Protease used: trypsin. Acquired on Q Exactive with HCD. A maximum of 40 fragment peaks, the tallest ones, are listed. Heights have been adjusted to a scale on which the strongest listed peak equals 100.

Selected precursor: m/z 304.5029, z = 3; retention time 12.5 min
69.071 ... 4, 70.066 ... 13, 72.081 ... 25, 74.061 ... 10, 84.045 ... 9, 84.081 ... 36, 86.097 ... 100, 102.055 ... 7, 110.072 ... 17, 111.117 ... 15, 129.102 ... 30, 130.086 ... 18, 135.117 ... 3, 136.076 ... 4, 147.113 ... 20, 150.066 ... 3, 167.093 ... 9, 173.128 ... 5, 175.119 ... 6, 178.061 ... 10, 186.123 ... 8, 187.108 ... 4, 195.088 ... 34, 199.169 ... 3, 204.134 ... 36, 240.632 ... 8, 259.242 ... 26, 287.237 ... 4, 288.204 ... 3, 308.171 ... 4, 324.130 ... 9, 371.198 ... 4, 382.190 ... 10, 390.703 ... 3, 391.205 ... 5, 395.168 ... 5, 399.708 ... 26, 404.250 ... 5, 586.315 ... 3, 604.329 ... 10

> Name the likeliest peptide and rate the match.
LGHEATVGK [almost certain]

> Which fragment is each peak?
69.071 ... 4 none, 70.066 ... 13 none, 72.081 ... 25 immonium V, 74.061 ... 10 y1++, 84.045 ... 9 immonium E-H2O, 84.081 ... 36 immonium K-NH3, 86.097 ... 100 immonium L/I, 102.055 ... 7 immonium E, 110.072 ... 17 immonium H, 111.117 ... 15 none, 129.102 ... 30 y1-H2O, 130.086 ... 18 y1-NH3, 135.117 ... 3 none, 136.076 ... 4 none, 147.113 ... 20 y1, 150.066 ... 3 none, 167.093 ... 9 internal GH-CO, 173.128 ... 5 none, 175.119 ... 6 none, 178.061 ... 10 none, 186.123 ... 8 y2-H2O, 187.108 ... 4 y2-NH3, 195.088 ... 34 internal GH, 199.169 ... 3 none, 204.134 ... 36 y2, 240.632 ... 8 none, 259.242 ... 26 none, 287.237 ... 4 none, 288.204 ... 3 none, 308.171 ... 4 b3, 324.130 ... 9 internal GHE, 371.198 ... 4 y7++, 382.190 ... 10 none, 390.703 ... 3 y8-H2O++, 391.205 ... 5 none, 395.168 ... 5 internal GHEA, 399.708 ... 26 y8++, 404.250 ... 5 y4, 586.315 ... 3 y6-H2O, 604.329 ... 10 y6